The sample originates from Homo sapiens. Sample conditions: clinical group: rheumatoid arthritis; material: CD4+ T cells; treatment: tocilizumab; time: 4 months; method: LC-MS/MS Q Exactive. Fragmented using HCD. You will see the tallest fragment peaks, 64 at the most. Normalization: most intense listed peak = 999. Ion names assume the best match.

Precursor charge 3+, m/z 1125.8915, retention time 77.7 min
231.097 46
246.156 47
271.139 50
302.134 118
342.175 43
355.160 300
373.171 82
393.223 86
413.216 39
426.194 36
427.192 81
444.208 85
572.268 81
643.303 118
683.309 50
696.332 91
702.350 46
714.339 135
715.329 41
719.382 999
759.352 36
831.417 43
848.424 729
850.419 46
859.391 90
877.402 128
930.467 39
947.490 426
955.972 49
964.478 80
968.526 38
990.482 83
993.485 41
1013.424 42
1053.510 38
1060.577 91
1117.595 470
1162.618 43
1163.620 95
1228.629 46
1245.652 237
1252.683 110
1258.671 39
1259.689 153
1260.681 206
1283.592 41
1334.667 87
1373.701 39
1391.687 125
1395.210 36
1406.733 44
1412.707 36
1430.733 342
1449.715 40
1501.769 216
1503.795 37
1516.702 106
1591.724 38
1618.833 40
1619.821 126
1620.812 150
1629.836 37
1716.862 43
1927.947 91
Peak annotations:
231.097  b2
246.156  y2
271.139  int(AAQ)
302.134  b3
342.175  int(AAAQ)
355.160  b4-H2O
373.171  b4
393.223  y3
426.194  b5-H2O
427.192  int(PNSQ)
444.208  b5
572.268  b6
643.303  b7
696.332  b8-H2O
702.350  y6-NH3
714.339  b8
719.382  y6
848.424  y7
850.419  y16-NH3²⁺
859.391  b9-H2O
877.402  b9
930.467  y8-NH3
947.490  y8
955.972  y18-NH3²⁺
964.478  y18²⁺
990.482  b10
1060.577  y9
1117.595  y10
1245.652  b13
1373.701  y12
1430.733  y13
1501.769  y14
1629.836  y15
1716.862  y16
1927.947  y18
Best match: TEAAAQAAYLVGVSDPNSQAGQQGLVEPTQFAR with an M+1 precursor (prob. 90%)
Modified residues: none
Formula: C145H228N42O51
Monoisotopic mass: 3373.6539 Da
Matched intensity: 74%
Protein: Talin-1 (TLN1, Q9Y490)
Residues: 1437-1469
Organism: Homo sapiens
Precursor neutral mass: 3374.653 Da (M+1 peak)
Order not shown by the fragments: T1-E2, V11-V13, S14-D15, P16-N17, P28-Q30, A32-R33